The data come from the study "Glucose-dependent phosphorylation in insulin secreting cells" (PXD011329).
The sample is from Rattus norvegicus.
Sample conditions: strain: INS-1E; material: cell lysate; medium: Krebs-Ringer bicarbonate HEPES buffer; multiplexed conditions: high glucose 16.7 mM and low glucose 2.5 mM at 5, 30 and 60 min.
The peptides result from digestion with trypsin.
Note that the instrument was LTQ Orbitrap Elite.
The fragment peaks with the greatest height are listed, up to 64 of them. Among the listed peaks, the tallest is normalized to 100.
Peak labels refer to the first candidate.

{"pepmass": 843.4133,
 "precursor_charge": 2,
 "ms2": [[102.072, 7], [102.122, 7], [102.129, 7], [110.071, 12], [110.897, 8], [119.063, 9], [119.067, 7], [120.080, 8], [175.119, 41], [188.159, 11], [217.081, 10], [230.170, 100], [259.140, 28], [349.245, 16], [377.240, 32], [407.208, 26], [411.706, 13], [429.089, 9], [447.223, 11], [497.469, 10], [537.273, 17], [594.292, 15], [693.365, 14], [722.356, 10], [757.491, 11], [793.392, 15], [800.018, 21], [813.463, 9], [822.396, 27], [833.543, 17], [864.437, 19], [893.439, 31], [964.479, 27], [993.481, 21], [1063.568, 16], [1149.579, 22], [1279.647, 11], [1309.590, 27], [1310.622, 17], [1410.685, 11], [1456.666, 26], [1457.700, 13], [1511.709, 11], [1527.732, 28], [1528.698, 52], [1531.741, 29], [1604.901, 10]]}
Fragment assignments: 175.12 y1 | 407.21 y3 | 722.36 y6 | 793.39 y7 | 864.44 y8 | 993.48 y9 | 1149.58 y11 | 1309.59 y12 | 377.24 b1 | 537.27 b2 | 594.29 b3 | 693.37 b4 | 822.40 b5 | 893.44 b6 | 964.48 b7 | 1410.69 b11 | 1511.71 b12 | 259.14 y2-NH3 | 349.25 a1 | 217.08 int. SE | 120.08 immonium F | 230.17 whole tag
Ranked matches:
- (tmt)-FC(cam)GVEAAVSEMTR [very strong]
Formula: C68[13C]4H117N18[15N]O23S2; Theoretical neutral mass: 1684.8116 Da; Error: +0.3 ppm; Share of listed intensity explained: 59%; Cleavages seen: 10 of 12; Source protein: Phosphoserine phosphatase (Psph, Q5M819); Position in protein: 37-49; Observed mass: 1684.812 Da